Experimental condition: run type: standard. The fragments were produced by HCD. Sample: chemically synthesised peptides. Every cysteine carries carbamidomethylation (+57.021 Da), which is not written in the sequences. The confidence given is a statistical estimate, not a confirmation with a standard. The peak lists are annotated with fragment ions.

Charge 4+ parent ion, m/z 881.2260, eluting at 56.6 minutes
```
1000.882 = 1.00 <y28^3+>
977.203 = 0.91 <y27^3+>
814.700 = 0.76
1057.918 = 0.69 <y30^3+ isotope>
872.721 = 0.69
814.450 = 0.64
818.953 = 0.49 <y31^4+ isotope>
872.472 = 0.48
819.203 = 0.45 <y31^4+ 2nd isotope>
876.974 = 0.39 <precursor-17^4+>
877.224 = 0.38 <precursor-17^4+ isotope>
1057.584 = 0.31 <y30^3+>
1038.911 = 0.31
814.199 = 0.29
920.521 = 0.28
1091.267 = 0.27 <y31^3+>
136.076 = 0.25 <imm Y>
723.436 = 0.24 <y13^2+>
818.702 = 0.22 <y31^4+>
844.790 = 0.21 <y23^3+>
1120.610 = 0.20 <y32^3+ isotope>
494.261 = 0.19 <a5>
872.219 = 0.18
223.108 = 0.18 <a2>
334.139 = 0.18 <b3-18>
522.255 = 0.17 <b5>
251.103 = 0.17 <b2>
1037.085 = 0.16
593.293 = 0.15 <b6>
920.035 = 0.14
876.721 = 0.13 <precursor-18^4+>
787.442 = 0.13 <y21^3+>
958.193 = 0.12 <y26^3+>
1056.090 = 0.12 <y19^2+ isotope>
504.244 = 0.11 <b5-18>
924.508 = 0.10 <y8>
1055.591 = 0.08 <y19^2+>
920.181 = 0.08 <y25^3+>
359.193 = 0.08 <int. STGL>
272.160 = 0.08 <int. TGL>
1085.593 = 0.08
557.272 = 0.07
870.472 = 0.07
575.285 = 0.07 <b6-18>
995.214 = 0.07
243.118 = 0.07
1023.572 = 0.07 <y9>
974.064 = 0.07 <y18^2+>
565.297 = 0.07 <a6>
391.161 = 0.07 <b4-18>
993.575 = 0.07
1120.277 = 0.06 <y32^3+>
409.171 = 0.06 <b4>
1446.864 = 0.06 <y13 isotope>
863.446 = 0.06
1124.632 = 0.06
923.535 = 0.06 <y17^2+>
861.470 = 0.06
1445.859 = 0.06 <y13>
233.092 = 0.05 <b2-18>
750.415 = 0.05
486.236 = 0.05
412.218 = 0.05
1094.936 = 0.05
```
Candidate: YSTGLAGNLLGDLHYTTEGIPVLIVGHHILYGK (98%)
Elemental formula: C163H253N41O46
Matched intensity: 65%
Observed mass: 3520.875 Da